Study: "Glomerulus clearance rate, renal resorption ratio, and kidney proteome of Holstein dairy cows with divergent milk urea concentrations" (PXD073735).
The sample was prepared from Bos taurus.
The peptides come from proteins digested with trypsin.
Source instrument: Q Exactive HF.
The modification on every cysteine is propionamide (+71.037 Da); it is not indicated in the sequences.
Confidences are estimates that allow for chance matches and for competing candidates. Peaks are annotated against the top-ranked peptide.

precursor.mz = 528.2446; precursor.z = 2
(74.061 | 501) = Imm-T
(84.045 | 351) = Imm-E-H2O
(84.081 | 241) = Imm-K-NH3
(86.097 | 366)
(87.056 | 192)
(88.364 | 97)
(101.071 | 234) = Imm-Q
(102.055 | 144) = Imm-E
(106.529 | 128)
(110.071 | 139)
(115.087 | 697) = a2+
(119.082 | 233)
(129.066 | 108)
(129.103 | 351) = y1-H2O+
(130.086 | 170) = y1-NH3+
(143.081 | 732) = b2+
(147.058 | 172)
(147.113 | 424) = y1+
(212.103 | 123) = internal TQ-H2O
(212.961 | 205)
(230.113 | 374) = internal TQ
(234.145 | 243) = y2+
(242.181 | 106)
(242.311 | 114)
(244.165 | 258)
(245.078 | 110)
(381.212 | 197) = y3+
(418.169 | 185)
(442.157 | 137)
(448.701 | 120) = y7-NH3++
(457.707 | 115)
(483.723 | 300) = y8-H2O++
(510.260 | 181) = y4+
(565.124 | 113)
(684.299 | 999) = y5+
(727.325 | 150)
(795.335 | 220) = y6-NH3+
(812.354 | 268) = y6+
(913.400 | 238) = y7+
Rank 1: AATQCEFSK
ID confidence: 0.99
Theoretical neutral mass: 1054.4753 Da
Intensity explained: 71%
Bonds covered: 7 of 8
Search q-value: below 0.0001
Order not shown by the fragments: none